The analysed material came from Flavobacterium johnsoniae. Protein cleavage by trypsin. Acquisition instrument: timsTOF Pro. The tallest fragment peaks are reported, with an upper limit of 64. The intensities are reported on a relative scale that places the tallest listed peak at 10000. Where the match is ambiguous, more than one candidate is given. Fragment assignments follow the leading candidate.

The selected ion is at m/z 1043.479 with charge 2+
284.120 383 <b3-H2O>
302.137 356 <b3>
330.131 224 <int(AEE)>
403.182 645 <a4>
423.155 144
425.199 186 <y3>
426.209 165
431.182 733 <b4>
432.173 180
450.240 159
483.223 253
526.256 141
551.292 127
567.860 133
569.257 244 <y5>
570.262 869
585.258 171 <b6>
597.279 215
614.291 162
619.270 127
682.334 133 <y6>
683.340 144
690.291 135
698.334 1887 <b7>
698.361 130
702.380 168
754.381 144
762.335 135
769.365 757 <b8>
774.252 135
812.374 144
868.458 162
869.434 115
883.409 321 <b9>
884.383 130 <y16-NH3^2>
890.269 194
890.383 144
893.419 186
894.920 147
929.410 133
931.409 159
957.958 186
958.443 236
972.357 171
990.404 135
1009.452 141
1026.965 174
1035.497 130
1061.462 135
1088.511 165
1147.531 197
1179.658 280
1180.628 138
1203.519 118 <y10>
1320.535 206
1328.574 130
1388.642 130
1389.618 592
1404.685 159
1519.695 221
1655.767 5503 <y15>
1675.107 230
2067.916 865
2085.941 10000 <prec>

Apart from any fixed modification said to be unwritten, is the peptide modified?
No modifications to list.

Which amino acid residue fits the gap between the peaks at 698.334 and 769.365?
The gap comes to 71.031. The residue that fits is alanine (A), residue mass 71.037.

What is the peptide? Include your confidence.
#1 TAEEPGIANGDWYLSGYDK - 0.99

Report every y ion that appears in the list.
y3, y5, y6, y10 and y15.

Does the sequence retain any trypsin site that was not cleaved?
None.